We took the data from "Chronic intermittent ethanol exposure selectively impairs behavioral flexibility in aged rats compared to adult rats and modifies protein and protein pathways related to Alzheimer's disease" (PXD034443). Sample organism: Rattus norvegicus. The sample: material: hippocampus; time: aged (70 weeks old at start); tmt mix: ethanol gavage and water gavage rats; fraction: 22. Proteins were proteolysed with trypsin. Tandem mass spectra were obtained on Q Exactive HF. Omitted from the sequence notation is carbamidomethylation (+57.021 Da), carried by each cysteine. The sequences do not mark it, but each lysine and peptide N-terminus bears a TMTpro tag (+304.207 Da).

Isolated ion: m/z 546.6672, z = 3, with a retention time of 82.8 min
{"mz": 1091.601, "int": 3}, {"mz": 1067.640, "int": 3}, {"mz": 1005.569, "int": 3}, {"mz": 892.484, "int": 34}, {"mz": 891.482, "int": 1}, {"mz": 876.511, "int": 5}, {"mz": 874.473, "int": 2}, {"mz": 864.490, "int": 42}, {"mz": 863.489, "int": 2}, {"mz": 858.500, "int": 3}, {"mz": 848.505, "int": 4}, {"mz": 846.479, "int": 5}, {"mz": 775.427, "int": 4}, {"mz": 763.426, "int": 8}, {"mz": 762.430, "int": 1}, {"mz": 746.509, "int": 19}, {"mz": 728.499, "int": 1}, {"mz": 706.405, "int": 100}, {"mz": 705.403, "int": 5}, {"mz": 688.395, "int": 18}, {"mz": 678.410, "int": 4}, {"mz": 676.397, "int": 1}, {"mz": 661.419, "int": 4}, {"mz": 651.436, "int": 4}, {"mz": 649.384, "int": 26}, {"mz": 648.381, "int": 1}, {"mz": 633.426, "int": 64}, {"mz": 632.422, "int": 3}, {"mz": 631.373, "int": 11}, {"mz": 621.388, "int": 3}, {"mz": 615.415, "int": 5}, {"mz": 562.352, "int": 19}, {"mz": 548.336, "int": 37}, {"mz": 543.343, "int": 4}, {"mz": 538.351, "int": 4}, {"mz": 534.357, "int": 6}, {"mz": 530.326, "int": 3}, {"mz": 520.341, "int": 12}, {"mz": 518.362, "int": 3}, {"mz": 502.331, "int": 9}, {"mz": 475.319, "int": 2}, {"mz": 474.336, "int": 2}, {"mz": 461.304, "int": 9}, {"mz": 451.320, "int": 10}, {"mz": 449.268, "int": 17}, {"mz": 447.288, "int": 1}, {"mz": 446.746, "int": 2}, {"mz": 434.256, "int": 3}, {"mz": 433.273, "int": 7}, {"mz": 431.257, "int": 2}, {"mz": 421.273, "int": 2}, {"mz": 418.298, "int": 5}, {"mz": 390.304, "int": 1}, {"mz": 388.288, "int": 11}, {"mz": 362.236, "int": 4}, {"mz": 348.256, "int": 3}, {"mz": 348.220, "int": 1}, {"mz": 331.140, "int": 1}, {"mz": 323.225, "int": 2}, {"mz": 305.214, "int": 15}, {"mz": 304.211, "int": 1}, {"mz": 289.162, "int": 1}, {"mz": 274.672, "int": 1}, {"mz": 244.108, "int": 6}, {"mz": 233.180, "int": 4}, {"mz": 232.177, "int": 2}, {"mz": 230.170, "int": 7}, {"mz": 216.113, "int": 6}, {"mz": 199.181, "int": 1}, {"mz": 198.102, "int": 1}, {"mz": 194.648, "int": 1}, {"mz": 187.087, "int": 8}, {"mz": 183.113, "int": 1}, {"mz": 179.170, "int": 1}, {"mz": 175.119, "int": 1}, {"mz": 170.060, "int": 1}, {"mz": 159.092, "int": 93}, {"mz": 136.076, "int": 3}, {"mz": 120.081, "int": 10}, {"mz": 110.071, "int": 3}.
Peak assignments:
m/z 451.320: y1 +K
m/z 520.341: y2 +S[-18.0106]
m/z 633.426: y3 +L
m/z 746.509: y4 +I
m/z 362.236: b1 +G
m/z 449.268: b2 +S
m/z 562.352: b3 +L
m/z 649.384: b4 +S
m/z 706.405: b5 +G
m/z 892.484: b6 +W
m/z 1005.569: b7 +I
m/z 502.331: y2-H2O
m/z 615.415: y3-H2O
m/z 728.499: y4-H2O
m/z 431.257: b2-H2O
m/z 631.373: b4-H2O
m/z 688.395: b5-H2O
m/z 874.473: b6-H2O
m/z 421.273: a2
m/z 534.357: a3
m/z 621.388: a4
m/z 678.410: a5
m/z 864.490: a6
m/z 183.113: LS[-18.0106] internal
m/z 216.113: GW-CO internal
m/z 244.108: GW internal
m/z 331.140: SGW internal
m/z 159.092: Imm-W
m/z 305.214: intact tag
Peptide candidates:
1. GSLSGWILS[-18.0106]K	very likely
Modifications: dehydration on S9; Molecular formula: C64[13C]14H126N14[15N]4O19; Organism: Rattus norvegicus; Neutral mass: 1636.980 Da